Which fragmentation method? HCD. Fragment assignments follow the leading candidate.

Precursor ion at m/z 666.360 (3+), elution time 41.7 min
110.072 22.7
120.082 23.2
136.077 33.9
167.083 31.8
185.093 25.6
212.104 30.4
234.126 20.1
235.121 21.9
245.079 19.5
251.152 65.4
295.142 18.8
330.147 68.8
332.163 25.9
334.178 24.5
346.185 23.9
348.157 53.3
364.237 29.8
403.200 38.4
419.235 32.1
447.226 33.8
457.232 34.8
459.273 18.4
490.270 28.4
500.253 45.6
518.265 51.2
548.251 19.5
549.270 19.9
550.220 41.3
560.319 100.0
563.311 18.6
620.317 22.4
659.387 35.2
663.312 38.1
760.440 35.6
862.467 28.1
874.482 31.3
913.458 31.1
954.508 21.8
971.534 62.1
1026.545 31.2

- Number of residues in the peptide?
  18 amino acid residues.

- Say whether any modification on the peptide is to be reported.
  No.

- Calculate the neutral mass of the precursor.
  Multiplying (m/z − 1.00728) by 3 gives a neutral mass of 1996.058 Da.

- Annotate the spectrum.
  346.19 y3
459.27 y4
560.32 y5
659.39 y6
760.44 y7
874.48 y8
971.53 y9
251.15 b2
364.24 b3
913.46 b8
457.23 b8^2
1026.55 b9
954.51 y9-17
212.10 int. PN
235.12 int. PH
245.08 int. ED
663.31 int. PHAEDI
110.07 H immonium

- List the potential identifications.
  LHIPHAEDIPNTVTLGNR
Estimated probability: 99%